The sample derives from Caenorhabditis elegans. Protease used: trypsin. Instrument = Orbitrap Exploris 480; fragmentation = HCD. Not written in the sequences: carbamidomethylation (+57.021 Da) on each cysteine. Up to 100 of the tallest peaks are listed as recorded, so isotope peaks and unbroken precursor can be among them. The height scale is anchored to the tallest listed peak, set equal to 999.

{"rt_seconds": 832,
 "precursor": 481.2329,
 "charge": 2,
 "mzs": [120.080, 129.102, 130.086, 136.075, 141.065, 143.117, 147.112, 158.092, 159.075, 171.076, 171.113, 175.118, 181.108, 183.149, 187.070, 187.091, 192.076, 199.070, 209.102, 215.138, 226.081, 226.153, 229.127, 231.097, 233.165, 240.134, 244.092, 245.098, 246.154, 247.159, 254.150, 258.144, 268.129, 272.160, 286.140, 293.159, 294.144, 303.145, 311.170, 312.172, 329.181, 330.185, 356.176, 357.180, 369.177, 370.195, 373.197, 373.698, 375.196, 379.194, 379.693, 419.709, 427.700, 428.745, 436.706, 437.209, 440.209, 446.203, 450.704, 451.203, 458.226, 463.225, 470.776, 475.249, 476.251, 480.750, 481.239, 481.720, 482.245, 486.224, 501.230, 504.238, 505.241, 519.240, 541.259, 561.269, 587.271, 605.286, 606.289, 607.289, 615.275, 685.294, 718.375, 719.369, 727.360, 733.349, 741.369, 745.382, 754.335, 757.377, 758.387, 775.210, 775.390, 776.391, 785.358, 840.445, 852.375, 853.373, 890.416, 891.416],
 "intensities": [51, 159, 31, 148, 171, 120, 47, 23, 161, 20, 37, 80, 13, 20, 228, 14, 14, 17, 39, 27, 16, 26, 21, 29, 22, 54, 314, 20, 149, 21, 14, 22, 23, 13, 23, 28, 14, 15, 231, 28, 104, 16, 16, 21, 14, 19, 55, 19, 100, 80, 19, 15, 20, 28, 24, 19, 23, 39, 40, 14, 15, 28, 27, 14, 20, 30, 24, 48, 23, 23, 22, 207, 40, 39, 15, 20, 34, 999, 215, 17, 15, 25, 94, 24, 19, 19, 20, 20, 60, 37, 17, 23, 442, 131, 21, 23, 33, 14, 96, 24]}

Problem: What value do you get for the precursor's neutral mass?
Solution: 960.451 Da, the result of (m/z minus 1.00728) times 2.

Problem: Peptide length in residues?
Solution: 9 residues in total.

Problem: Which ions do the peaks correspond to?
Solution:
143.117  int GL-CO
158.092  y1-NH3
159.075  a2
171.113  int GL
175.118  y1
187.070  b2
215.138  int LT
226.081  b3-H2O
229.127  y2-NH3
231.097  int TE
244.092  b3
245.098  b3 iso1
246.154  y2
247.159  y2 iso1
254.150  int GLT-H2O
272.160  int GLT
286.140  int DGL
294.144  y5-H2O 2+
303.145  y5 2+
375.196  y3
379.194  y7-H2O 2+
379.693  y7-H2O 2+ iso1
436.706  y8-H2O 2+
437.209  y8-H2O 2+ iso1
440.209  b5-H2O
458.226  b5
486.224  y4-H2O
504.238  y4
505.241  y4 iso1
605.286  y5
606.289  y5 iso1
607.289  y5 iso2
718.375  y6
757.377  y7-H2O
758.387  y7-H2O iso1
775.390  y7
776.391  y7 iso1
890.416  y8
891.416  y8 iso1

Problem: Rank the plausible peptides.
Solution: ADGLTEEAR (99%)

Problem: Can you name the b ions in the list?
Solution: b2, b3 and b5.

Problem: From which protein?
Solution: Ras-related GTP-binding protein C (ragc-1, G5EGB3), residues 144 to 152.